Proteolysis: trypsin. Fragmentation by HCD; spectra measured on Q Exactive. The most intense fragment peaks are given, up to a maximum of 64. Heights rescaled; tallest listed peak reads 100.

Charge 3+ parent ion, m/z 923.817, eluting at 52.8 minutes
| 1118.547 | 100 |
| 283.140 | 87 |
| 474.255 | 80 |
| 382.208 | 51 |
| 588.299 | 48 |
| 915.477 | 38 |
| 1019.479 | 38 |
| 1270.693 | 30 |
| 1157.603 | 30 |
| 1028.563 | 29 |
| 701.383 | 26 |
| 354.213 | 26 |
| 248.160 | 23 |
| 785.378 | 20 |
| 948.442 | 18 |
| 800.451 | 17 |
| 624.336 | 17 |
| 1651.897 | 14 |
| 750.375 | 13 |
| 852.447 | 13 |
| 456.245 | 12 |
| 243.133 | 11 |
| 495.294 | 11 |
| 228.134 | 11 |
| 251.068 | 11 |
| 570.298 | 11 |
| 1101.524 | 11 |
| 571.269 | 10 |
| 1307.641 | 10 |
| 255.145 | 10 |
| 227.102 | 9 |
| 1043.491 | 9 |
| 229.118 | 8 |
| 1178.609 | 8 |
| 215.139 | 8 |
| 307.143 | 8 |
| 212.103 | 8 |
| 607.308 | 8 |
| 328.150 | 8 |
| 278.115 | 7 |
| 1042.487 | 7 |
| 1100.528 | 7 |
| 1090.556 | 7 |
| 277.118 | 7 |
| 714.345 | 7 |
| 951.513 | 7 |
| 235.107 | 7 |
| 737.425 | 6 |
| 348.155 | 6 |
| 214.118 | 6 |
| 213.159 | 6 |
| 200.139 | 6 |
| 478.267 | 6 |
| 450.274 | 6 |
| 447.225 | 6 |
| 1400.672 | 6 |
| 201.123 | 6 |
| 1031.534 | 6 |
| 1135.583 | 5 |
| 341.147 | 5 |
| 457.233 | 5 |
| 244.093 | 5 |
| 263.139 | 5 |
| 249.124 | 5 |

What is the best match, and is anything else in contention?
KQNLDDAYAVPANVLEIDVINPETK
Confidence in the match: 0.99
Lower-ranked matches: none found

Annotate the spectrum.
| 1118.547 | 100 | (b10)
| 283.140 | 87 | (int PAN)
| 474.255 | 80 | (y4)
| 382.208 | 51 | (int VPAN)
| 588.299 | 48 | (y5)
| 915.477 | 38 | (y8)
| 1019.479 | 38 | (b9)
| 1270.693 | 30 | (y11)
| 1157.603 | 30 | (y10)
| 1028.563 | 29 | (y9)
| 701.383 | 26 | (y6)
| 354.213 | 26 | (n/a)
| 248.160 | 23 | (y2)
| 785.378 | 20 | (b7)
| 948.442 | 18 | (b8)
| 800.451 | 17 | (y7)
| 624.336 | 17 | (int PANVLE)
| 1651.897 | 14 | (y15)
| 750.375 | 13 | (b14++)
| 852.447 | 13 | (n/a)
| 456.245 | 12 | (y4-H2O)
| 243.133 | 11 | (int LE)
| 495.294 | 11 | (int PANVL)
| 228.134 | 11 | (int NL)
| 251.068 | 11 | (n/a)
| 570.298 | 11 | (n/a)
| 1101.524 | 11 | (b10-NH3)
| 571.269 | 10 | (y5-NH3)
| 1307.641 | 10 | (n/a)
| 255.145 | 10 | (n/a)
| 227.102 | 9 | (int PE)
| 1043.491 | 9 | (n/a)
| 229.118 | 8 | (y4-NH3++)
| 1178.609 | 8 | (n/a)
| 215.139 | 8 | (int LE-CO)
| 307.143 | 8 | (n/a)
| 212.103 | 8 | (int NP)
| 607.308 | 8 | (n/a)
| 328.150 | 8 | (int PET)
| 278.115 | 7 | (n/a)
| 1042.487 | 7 | (n/a)
| 1100.528 | 7 | (b10-H2O)
| 1090.556 | 7 | (a10)
| 277.118 | 7 | (n/a)
| 714.345 | 7 | (b6)
| 951.513 | 7 | (n/a)
| 235.107 | 7 | (int AY)
| 737.425 | 6 | (n/a)
| 348.155 | 6 | (n/a)
| 214.118 | 6 | (int NV)
| 213.159 | 6 | (int VL)
| 200.139 | 6 | (int NL-CO)
| 478.267 | 6 | (n/a)
| 450.274 | 6 | (n/a)
| 447.225 | 6 | (n/a)
| 1400.672 | 6 | (b13)
| 201.123 | 6 | (n/a)
| 1031.534 | 6 | (n/a)
| 1135.583 | 5 | (n/a)
| 341.147 | 5 | (int NPE)
| 457.233 | 5 | (y4-NH3)
| 244.093 | 5 | (n/a)
| 263.139 | 5 | (n/a)
| 249.124 | 5 | (n/a)

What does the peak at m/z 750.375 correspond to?
At m/z 750.375: b14++, corresponding to the first 14 residues (KQNLDDAYAVPANV), charge 2+.

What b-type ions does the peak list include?
b6, b7, b8, b9, b10, b13 and b14.